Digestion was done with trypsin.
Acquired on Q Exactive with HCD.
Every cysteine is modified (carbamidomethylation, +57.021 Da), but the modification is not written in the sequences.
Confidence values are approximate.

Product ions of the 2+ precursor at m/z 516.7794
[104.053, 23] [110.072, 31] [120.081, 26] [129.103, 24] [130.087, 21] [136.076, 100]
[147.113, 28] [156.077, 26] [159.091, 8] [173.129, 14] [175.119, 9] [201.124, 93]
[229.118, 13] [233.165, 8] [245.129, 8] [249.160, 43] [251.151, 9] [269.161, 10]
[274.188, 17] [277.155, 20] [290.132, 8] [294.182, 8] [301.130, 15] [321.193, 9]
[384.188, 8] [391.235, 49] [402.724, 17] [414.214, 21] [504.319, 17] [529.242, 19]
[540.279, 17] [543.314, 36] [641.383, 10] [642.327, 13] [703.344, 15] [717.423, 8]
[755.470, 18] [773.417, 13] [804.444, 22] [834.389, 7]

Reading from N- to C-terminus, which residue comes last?
K (lysine).

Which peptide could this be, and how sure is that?
DIYHLPFK
Match confidence: confident, 99%
Not ruled out: nothing close

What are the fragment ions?
imm. H 110.072, imm. F 120.081, y1-H2O 129.103, y1-NH3 130.087, imm. Y 136.076, y1 147.113, a2 201.124, b2 229.118, int PF 245.129, int HL 251.151, y2-NH3 277.155, y2 294.182, int YH 301.130, y5++ 321.193, y3 391.235, y6++ 402.724, int IYH 414.214, y4 504.319, b4 529.242, y5 641.383, b5 642.327, y6 804.444

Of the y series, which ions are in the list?
y1, y2, y3, y4, y5 and y6.

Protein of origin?
von Willebrand factor A domain-containing protein 8 (VWA8, A0A8V0XCZ9, Gallus gallus), residues 259 to 266.

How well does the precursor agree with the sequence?
The expected m/z is 516.7793, making the error +0.2 ppm.